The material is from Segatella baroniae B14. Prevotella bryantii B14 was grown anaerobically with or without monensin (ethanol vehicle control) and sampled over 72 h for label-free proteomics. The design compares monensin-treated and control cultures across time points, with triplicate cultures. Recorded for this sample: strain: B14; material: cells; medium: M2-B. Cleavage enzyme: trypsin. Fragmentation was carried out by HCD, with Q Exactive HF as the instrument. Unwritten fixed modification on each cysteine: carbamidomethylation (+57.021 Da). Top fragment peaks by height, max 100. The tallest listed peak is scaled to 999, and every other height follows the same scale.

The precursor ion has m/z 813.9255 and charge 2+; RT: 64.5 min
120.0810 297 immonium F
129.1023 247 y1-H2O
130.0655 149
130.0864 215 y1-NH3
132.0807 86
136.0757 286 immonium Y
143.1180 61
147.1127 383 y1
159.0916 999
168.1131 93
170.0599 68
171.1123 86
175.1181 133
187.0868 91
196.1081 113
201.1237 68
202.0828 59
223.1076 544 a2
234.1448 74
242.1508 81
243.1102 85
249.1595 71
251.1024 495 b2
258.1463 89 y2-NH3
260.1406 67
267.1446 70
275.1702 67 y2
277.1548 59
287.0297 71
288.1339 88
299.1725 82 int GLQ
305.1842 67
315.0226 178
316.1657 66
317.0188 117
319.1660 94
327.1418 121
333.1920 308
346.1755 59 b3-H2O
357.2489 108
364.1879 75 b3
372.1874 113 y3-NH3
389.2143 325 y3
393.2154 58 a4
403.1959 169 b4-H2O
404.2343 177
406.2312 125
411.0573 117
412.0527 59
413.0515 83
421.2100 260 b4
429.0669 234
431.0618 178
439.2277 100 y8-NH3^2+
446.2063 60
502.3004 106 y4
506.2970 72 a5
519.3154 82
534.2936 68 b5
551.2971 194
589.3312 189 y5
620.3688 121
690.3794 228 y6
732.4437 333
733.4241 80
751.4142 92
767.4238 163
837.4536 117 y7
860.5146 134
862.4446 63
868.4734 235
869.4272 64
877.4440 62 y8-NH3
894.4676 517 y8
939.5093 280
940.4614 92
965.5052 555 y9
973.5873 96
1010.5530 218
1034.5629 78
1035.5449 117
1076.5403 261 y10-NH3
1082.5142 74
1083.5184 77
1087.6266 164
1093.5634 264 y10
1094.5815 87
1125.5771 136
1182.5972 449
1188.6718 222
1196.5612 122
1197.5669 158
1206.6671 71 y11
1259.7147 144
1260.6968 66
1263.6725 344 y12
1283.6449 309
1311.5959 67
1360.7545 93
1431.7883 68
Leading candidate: SYIGLQAGFTSINQK
Est. probability: 0.99
Mods: none; Precursor error: -3.0 ppm; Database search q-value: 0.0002; Species: Segatella baroniae; Measured neutral mass: 1625.836 Da; Order not fixed by the main ion series: S1-Y2
Another precursor seems to contribute: GTWTGDAATFTLTASK, 2+, precursor 814.40. Ions: y2 234.1448, y3 305.1842, y4 406.2312, b4 446.2063, y5 519.3154, y8 868.4734, y10 1010.5530, y11 1125.5771, y12 1182.5972, y13 1283.6449